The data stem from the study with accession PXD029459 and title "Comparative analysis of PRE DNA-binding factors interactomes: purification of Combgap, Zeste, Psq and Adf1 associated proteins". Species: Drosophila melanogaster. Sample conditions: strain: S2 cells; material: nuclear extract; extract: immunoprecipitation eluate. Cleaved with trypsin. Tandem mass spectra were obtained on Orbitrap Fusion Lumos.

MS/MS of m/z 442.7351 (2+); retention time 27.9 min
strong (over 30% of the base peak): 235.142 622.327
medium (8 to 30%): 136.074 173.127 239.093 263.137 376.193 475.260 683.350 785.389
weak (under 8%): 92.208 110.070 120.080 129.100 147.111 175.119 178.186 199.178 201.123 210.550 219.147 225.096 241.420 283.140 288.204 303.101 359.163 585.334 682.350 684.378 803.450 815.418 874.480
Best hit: VYFVSNR
P(correct): 99%
Mods: none; Molecular formula: C41H61N11O11; Intensity explained: 70%; Bonds covered: 5 of 6; Protein match: Dynein axonemal assembly factor 1 homolog (sds22, Q9U3W5); Position in protein: 132-138; Protein's organism: Drosophila melanogaster; Precursor neutral mass: 883.456 Da; Order not shown by the fragments: S5-N6
Assignments: 175.12 = y(1)+; 376.19 = y(3)+; 475.26 = y(4)+; 622.33 = y(5)+; 785.39 = y(6)+; 263.14 = b(2)+; 359.16 = y(3)-NH3+; 235.14 = a(2)+; 120.08 = immonium F; 136.07 = immonium Y